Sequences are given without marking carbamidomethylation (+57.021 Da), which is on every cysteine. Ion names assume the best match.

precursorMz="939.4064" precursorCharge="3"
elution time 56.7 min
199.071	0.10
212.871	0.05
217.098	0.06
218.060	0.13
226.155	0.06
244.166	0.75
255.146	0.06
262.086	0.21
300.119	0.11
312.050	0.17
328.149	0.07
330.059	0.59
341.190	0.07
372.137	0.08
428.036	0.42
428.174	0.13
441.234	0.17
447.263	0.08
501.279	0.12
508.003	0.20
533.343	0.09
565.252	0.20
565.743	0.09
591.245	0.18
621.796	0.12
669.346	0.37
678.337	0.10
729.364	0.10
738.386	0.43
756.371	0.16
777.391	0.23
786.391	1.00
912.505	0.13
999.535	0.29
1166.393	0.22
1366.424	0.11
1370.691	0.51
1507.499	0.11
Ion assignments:
244.166 → y2
912.505 → y8
999.535 → y9
300.119 → b3
428.174 → b4
591.245 → b5
1166.393 → b10
226.155 → y2-18
328.149 → int(PTE)
441.234 → int(PTEL)
669.346 → int(PTELID)
First choice: SPDQYGDNCEVCGATYSPTELIDPK - probable, 90%
Elemental formula: C118H178N30O46S2
Calculated mass: 2815.1953 Da
Mass error: +0.7 ppm
Share of listed intensity explained: 31%
Backbone bonds with an ion: 7 of 24
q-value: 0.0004
Measured neutral mass: 2815.197 Da

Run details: Proteins were digested with trypsin.